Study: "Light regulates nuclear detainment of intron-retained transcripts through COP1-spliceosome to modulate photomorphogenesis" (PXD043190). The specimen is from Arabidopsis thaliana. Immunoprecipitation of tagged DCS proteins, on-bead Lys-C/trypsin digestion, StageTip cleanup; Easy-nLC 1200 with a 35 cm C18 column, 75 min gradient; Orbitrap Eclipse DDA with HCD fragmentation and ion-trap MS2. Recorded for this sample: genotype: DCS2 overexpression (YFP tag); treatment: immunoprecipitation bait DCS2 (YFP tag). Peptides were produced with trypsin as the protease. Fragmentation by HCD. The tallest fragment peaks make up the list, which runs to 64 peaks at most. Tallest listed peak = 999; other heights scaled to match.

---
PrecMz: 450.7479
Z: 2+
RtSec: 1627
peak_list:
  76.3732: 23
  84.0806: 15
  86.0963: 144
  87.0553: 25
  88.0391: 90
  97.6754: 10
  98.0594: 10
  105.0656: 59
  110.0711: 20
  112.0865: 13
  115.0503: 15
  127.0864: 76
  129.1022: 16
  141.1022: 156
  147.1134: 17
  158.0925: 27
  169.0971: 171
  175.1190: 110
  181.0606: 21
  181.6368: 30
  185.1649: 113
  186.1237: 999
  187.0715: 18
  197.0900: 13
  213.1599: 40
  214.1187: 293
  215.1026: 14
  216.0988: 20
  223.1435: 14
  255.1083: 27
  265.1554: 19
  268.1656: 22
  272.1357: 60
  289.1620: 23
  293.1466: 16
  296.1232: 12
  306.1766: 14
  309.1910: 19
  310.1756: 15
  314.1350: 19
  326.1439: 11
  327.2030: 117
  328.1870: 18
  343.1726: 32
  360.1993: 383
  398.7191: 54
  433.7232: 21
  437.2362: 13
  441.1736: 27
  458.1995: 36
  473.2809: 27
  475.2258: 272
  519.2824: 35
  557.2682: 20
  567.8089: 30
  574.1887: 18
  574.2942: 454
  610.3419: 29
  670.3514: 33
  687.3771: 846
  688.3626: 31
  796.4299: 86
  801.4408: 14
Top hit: NVLVDANR, very strong
PTMs: none; Elemental formula: C37H65N13O13; Monoisotopic mass: 899.4825 Da; Mass error: -1.4 ppm; Explained intensity: 78%; Cleavage: one end was not made by the enzyme
Assignments: {"186.1237": "a2", "687.3771": "y6", "574.2942": "y5", "360.1993": "y3", "214.1187": "b2", "475.2258": "y4", "86.0963": "imm(L/I)", "327.2030": "b3", "185.1649": "internal VL-CO", "175.1190": "y1", "88.0391": "imm(D)", "272.1357": "y2-NH3", "213.1599": "internal VL", "458.1995": "y4-NH3", "670.3514": "y6-NH3", "343.1726": "y3-NH3", "158.0925": "y1-NH3", "87.0553": "a1", "289.1620": "y2", "557.2682": "y5-NH3", "309.1910": "b3-H2O", "328.1870": "internal LVD", "187.0715": "internal DA", "310.1756": "b3-NH3", "215.1026": "internal VD", "197.0900": "b2-NH3", "112.0865": "imm(R-NH3)"}